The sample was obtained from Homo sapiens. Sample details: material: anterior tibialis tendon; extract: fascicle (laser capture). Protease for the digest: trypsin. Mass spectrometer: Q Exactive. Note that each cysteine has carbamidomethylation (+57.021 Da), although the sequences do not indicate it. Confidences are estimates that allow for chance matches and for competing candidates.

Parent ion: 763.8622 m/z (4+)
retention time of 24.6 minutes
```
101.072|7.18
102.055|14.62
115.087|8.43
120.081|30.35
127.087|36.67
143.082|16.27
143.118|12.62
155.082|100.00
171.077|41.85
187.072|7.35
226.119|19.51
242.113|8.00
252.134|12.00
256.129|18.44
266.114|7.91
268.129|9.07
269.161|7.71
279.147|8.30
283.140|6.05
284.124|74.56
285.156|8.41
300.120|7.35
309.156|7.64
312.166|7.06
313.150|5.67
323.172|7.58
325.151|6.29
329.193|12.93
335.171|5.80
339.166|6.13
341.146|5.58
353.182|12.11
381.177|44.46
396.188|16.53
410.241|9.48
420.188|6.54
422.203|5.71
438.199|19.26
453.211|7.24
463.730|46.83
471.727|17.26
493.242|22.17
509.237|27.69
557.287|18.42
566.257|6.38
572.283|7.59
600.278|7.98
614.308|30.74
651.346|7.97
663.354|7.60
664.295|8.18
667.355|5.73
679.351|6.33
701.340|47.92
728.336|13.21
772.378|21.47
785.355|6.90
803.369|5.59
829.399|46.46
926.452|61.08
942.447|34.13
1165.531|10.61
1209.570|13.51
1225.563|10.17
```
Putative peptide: GLP[+15.9949]GPPGAP[+15.9949]GPQGFQGPP[+15.9949]GEPGEPGASGPMGPR
Confidence in the match: doubtful, 20%
Competing matches: GLP[+15.9949]GPPGAP[+15.9949]GPQGFQGPPGEP[+15.9949]GEPGASGPMGPR (doubtful, 10%)
The peaks do not settle the modification site.
Precursor neutral mass: 3051.420 Da
Assignments, taking the likeliest candidate:
```
101.072|7.18 = Imm-Q
102.055|14.62 = Imm-E
115.087|8.43 = none
120.081|30.35 = Imm-F
127.087|36.67 = none
143.082|16.27 = none
143.118|12.62 = a2
155.082|100.00 = none
171.077|41.85 = none
187.072|7.35 = none
226.119|19.51 = internal PGA
242.113|8.00 = internal GAP[+15.9949]
252.134|12.00 = internal GPP
256.129|18.44 = none
266.114|7.91 = internal GEP-18
268.129|9.07 = internal P[+15.9949]GP
269.161|7.71 = none
279.147|8.30 = y5^2
283.140|6.05 = internal GPQ
284.124|74.56 = internal GEP
285.156|8.41 = none
300.120|7.35 = internal P[+15.9949]GE
309.156|7.64 = internal GPPG
312.166|7.06 = y3-17
313.150|5.67 = internal PGAS
323.172|7.58 = b4-18
325.151|6.29 = internal GPP[+15.9949]G
329.193|12.93 = y3
335.171|5.80 = none
339.166|6.13 = internal PGAP[+15.9949]
341.146|5.58 = internal GEPG
353.182|12.11 = none
381.177|44.46 = internal PGEP
396.188|16.53 = internal P[+15.9949]GPQ
410.241|9.48 = none
420.188|6.54 = none
422.203|5.71 = internal P[+15.9949]GPPG
438.199|19.26 = internal PGEPG
453.211|7.24 = internal P[+15.9949]GPQG
463.730|46.83 = y10^2
471.727|17.26 = none
493.242|22.17 = internal P[+15.9949]GPPGA
509.237|27.69 = internal PGEPGA
557.287|18.42 = y5
566.257|6.38 = none
572.283|7.59 = none
600.278|7.98 = internal P[+15.9949]GPQGF
614.308|30.74 = y6
651.346|7.97 = none
663.354|7.60 = none
664.295|8.18 = none
667.355|5.73 = none
679.351|6.33 = none
701.340|47.92 = y7
728.336|13.21 = none
772.378|21.47 = y8
785.355|6.90 = none
803.369|5.59 = y17^2
829.399|46.46 = y9
926.452|61.08 = y10
942.447|34.13 = none
1165.531|10.61 = none
1209.570|13.51 = y13
1225.563|10.17 = none
```